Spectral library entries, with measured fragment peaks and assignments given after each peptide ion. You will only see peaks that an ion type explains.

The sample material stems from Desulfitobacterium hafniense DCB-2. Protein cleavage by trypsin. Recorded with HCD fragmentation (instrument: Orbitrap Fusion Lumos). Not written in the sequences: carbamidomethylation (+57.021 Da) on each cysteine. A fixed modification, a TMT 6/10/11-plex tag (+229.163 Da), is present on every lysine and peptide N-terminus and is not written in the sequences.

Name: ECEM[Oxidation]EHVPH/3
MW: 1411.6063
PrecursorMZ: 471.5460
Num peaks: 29
102.0554 20 immonium E
110.0717 100 immonium H
133.0436 6 immonium C(cam)
156.0774 91 y1
209.1405 9 HV-CO internal
230.1711 8 intact tag
235.1199 45 y2-H2O
237.1356 7 HV internal
245.1330 19 y4^2
249.0992 8 EH-H2O internal
253.1306 76 y2
267.1099 11 EH internal
300.6493 5 y5-H2O^2
331.2196 7 a1
352.1994 8 y3
359.2145 30 b1
366.1788 6 EHV internal
450.2124 7 p-CH4SO^3
450.5462 11 p-CH4SO^3+i
491.2512 16 a2
519.2462 50 b2
531.2177 8 b6^2
620.2940 28 a3
648.2890 55 b3
731.3266 20 b4-CH4SO
795.3244 8 b4
860.3692 34 b5-CH4SO
896.3723 4 a5
924.3675 17 b5
Probability: 0.99

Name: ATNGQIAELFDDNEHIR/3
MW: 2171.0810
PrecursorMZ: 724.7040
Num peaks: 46
110.0716 8 immonium H
120.0812 11 immonium F
172.0722 4 NG internal
173.0926 3 AE-CO internal
175.1195 14 y1
185.1291 4 IA internal
186.0879 3 GQ internal
201.0876 8 AE internal
223.1561 4 HI-CO internal
230.1709 14 intact tag
251.1511 4 HI internal
273.2133 3 a1
288.2040 6 y2
301.2085 11 b1
314.1723 3 IAE internal
381.1530 3 NEH internal
384.2461 2 b2-H2O
402.2567 15 b2
408.2371 8 y3-NH3
425.2635 12 y3
496.1803 3 DNEH internal
516.3002 18 b3
554.3064 3 y4
573.3218 25 b4
651.3228 4 y5-NH3
668.3494 22 y5
673.3857 24 a5
684.3549 5 b5-NH3
701.3804 100 b5
766.3513 3 y6-NH3
783.3765 18 y6
786.4693 4 a6
797.4385 3 b6-NH3
814.4650 15 b6
881.3792 4 y7-NH3
885.5021 11 b7
898.4036 20 y7
986.5496 3 a8
1014.5445 15 b8
1028.4506 4 y8-NH3
1045.4720 33 y8
1158.5560 15 y9
1269.5874 3 y10-H2O
1287.5979 9 y10
1358.6351 9 y11
1359.6384 10 y11+i
Probability: 0.99

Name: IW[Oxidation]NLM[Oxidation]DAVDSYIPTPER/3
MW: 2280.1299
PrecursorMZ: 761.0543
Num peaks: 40
136.0762 35 immonium Y
159.0770 5 DA-CO internal
171.1134 7 AV internal
175.1196 27 y1
187.0721 4 DA internal
199.1084 10 PT internal
203.0670 5 DS internal
227.1035 11 PE internal
230.1710 14 intact tag
263.0706 28 M[Oxidation]D internal
315.2606 9 a1
334.1080 7 M[Oxidation]DA internal
343.2557 24 b1
376.1550 7 LM[Oxidation]D internal
384.1892 35 y3-NH3
401.2158 24 y3
502.2638 6 y4
545.3307 37 b2
581.3063 13 y5-H2O
582.2904 9 y5-NH3
599.3168 100 y5
631.3790 9 a3
659.3739 89 b3
712.4009 26 y6
744.4630 16 a4
772.4578 68 b4
855.4949 7 b5-CH4SO
875.4645 13 y7
919.4919 10 b5
962.4966 29 y8
970.5221 22 b6-CH4SO
1034.5195 26 b6
1041.5593 11 b7-CH4SO
1059.5121 5 y9-H2O
1077.5237 37 y9
1105.5575 21 b7
1176.5933 11 y10
1204.6249 4 b8
1362.6552 4 y12
1388.6737 5 b10-H2O
Probability: 0.90